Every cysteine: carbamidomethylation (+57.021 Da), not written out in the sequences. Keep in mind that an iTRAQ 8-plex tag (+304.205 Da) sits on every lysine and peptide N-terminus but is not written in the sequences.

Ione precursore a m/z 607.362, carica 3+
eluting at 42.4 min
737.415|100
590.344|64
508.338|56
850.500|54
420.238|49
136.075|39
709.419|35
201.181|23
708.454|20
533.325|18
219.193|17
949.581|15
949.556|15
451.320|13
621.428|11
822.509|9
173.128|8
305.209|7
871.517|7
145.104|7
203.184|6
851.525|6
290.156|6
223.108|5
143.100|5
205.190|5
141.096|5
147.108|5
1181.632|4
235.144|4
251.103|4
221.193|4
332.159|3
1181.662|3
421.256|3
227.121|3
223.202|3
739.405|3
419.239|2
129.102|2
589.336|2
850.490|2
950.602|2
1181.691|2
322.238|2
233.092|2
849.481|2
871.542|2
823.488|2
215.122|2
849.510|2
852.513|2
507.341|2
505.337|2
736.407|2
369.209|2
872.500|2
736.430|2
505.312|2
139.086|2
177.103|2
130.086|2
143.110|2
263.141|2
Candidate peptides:
1. DIGFIVYSIGK - high
Modified residues: only the fixed ones
Formula: C72[13C]14H138N18[15N]2O22
Source protein: UDP-glucose 6-dehydrogenase (Ahy_A04g017558, A0A445DBF2)
Position in protein: 467-477
Measured neutral mass: 1819.064 Da
What each peak is: b4 at 737.415, b3 at 590.344, y2 at 508.338, b5 at 850.500, b1 at 420.238, immonium Y at 136.075, a4 at 709.419, y4 at 708.454, b2 at 533.325, b6 at 949.556, y1 at 451.320, y3 at 621.428, y5 at 871.517, int YS-CO at 223.108, int VY-CO at 235.144, int YS at 251.103, b8-H2O at 1181.662, int YS-H2O at 233.092, a2 at 505.337, int VY at 263.141

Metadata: Sampled organism(s): Arachis hypogaea. Sample details: run type: fraction series; material: shell; extract: high-pH reversed-phase peptide fraction; itraq channels: mixed treatment conditions. Peptides were produced with trypsin as the protease. Instrument | TripleTOF 5600.